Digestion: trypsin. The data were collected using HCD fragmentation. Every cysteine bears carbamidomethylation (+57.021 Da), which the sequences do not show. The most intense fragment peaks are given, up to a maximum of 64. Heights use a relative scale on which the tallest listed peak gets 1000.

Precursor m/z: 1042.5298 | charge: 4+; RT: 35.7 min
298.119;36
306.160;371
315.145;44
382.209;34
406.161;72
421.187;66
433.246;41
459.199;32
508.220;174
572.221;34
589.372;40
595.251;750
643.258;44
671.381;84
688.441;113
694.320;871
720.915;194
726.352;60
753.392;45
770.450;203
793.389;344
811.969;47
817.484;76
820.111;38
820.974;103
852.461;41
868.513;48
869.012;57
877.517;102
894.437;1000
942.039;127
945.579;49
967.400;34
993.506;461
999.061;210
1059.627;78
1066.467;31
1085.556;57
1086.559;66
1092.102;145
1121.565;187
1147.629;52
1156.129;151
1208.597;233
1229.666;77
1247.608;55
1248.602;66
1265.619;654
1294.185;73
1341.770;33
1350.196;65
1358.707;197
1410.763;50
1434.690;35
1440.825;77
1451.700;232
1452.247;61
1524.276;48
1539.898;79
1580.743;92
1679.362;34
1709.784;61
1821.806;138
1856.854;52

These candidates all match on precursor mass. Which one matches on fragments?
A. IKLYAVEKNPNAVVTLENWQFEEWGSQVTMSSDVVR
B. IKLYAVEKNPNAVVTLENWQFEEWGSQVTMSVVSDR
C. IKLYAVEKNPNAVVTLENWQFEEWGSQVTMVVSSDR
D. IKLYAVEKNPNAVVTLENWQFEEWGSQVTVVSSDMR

D (IKLYAVEKNPNAVVTLENWQFEEWGSQVTVVSSDMR).

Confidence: 0.99
Peak identities:
m/z 306.160: y_2
m/z 315.145: int(WQ)
m/z 382.209: int(PNAV)
m/z 406.161: int(FEE)
m/z 421.187: y_3
m/z 459.199: int(WGSQ)
m/z 508.220: y_4
m/z 589.372: b_5
m/z 595.251: y_5
m/z 671.381: b_12++
m/z 688.441: b_6
m/z 694.320: y_6
m/z 720.915: b_13++
m/z 726.352: y_13++
m/z 770.450: b_14++
m/z 793.389: y_7
m/z 811.969: b_15-H2O++
m/z 817.484: b_7
m/z 820.111: b_21+++
m/z 820.974: b_15++
m/z 868.513: b_16-H2O++
m/z 869.012: b_16-H2O++ M+1
m/z 877.517: b_16++
m/z 894.437: y_8
m/z 942.039: b_17++
m/z 945.579: b_8
m/z 993.506: y_9
m/z 999.061: b_18++
m/z 1059.627: b_9
m/z 1092.102: b_19++
m/z 1121.565: y_10
m/z 1156.129: b_20++
m/z 1208.597: y_11
m/z 1229.666: b_21++
m/z 1247.608: y_12-H2O
m/z 1248.602: y_12-NH3
m/z 1265.619: y_12
m/z 1294.185: b_22++
m/z 1350.196: b_23-NH3++
m/z 1358.707: b_23++
m/z 1440.825: b_13
m/z 1451.700: y_13
m/z 1539.898: b_14
m/z 1580.743: y_14
m/z 1679.362: b_29-NH3++
m/z 1709.784: y_15
m/z 1856.854: y_16